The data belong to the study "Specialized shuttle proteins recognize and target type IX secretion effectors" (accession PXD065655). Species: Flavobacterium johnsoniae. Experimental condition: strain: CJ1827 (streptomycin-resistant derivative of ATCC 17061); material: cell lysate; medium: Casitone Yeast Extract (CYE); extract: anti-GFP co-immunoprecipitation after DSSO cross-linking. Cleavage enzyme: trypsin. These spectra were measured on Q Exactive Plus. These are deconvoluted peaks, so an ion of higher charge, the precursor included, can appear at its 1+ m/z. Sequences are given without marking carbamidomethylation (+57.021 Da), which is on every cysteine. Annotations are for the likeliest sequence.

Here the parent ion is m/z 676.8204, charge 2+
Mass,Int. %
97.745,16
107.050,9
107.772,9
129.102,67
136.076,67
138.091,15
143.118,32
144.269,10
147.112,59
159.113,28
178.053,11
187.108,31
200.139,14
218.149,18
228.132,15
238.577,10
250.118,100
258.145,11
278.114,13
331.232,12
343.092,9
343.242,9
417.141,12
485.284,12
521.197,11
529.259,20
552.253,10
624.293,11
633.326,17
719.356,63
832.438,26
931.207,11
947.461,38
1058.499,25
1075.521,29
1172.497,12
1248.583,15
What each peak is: y(1) = 147.112, y(2) = 218.149, y(3) = 331.232, y(7) = 719.356, y(8) = 832.438, y(9) = 947.461, y(10) = 1075.521, b(2) = 278.114, b(4) = 521.197, y(1)-H2O = 129.102, y(2)-H2O = 200.139, y(10)-NH3 = 1058.499, y(10)-H2O^2 = 529.259, a(2) = 250.118, internal ISG = 258.145, Imm-Y = 136.076
Possible sequences:
* NYQDISGDEIAK	high
Modified residues: none
Monoisotopic mass: 1351.6256 Da
Precursor error: +0.5 ppm
Bond coverage: 7 of 11
Observed mass: 1351.626 Da
Order not shown by the fragments: N1-Y2, S6-E9